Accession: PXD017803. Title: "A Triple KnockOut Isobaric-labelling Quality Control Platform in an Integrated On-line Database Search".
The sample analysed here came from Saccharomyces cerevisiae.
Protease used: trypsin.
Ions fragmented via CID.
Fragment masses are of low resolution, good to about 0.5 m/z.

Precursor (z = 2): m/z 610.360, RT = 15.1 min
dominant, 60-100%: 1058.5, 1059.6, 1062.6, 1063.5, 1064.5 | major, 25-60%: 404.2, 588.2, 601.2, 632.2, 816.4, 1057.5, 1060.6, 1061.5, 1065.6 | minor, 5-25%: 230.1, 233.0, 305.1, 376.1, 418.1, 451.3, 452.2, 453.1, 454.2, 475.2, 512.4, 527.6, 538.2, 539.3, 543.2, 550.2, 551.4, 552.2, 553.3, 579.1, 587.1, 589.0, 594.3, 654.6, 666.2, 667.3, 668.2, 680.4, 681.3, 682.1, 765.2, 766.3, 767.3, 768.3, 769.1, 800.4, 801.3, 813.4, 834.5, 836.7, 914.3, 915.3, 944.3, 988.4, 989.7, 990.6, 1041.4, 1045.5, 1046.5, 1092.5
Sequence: [+304.2054]-VALPQMTR
Match confidence: 0.98
Modifications: an iTRAQ 8-plex tag on the N-terminus | Calculated mass: 1218.7061 Da | Bonds covered: 5 of 7 | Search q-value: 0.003 | Protein: Adrenodoxin homolog, mitochondrial (YAH1, Q12184) | Residues: 157-164 | Organism: Saccharomyces cerevisiae | Neutral mass: 1218.705 Da
Identified fragments:
* 376.1 = a1
* 404.2 = b1
* 475.2 = b2
* 588.2 = b3
* 601.2 = p-H2O 2+
* 632.2 = y5
* 813.4 = b5
* 816.4 = y7
* 1045.5 = b7
* 1046.5 = b7 M+1